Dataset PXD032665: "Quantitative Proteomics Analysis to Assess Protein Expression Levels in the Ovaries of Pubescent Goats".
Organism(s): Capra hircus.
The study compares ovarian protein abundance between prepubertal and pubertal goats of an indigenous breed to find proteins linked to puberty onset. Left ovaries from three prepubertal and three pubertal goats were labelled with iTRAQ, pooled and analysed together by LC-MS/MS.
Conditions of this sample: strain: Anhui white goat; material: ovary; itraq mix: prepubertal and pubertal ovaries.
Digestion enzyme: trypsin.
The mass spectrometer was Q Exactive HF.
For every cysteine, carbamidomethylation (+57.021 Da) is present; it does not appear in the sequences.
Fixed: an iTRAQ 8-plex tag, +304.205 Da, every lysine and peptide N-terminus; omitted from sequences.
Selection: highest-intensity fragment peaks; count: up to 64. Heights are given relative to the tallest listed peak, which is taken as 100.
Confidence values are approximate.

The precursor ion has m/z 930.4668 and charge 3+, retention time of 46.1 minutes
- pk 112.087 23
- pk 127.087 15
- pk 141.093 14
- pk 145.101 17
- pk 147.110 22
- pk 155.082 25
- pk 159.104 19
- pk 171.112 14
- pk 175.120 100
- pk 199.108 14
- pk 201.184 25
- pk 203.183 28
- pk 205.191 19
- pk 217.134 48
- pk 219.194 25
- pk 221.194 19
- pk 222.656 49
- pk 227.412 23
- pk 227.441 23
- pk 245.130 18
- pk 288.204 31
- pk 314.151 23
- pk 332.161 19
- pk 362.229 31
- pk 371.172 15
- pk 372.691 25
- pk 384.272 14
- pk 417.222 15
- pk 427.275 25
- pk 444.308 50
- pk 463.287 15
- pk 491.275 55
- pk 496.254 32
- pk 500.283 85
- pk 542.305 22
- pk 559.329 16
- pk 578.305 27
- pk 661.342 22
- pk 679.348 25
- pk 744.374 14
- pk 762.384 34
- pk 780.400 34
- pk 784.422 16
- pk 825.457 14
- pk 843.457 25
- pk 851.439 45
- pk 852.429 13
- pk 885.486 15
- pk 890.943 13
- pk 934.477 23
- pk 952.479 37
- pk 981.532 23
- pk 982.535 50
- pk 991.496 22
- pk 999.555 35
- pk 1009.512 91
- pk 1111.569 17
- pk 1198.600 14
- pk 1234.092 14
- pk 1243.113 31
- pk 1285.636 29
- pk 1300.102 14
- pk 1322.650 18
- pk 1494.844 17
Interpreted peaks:
ion	m/z
imm(R-NH3)	112.087
internal GP-CO	127.087
internal GP	155.082
internal PT-CO	171.112
y1	175.120
internal PT	199.108
internal PF-CO	217.134
y3^2	222.656
internal PF	245.130
internal PFS-H2O	314.151
internal PFS	332.161
b1	362.229
y3-NH3	427.275
y3	444.308
a2	463.287
b2	491.275
y8^2	500.283
y4-NH3	542.305
y4	559.329
b3	578.305
b4-H2O	661.342
b4	679.348
b5-H2O	762.384
b5	780.400
y6-NH3	784.422
b6	851.439
y7-NH3	885.486
y15^2	890.943
b7-H2O	934.477
b7	952.479
y8-H2O	981.532
y8-NH3	982.535
b8-H2O	991.496
y8	999.555
b8	1009.512
y9-NH3	1111.569
y10-NH3	1198.600
y11-NH3	1285.636
b11-H2O	1322.650
Likeliest peptide: GESTTATGPFSFSSEPTLEDIRR
Chance of being right: 99%
Other possibilities: none close
PTMs: only the fixed ones; Elemental formula: C113[13C]7H189N32[15N]O43; Mass error: -1.3 ppm; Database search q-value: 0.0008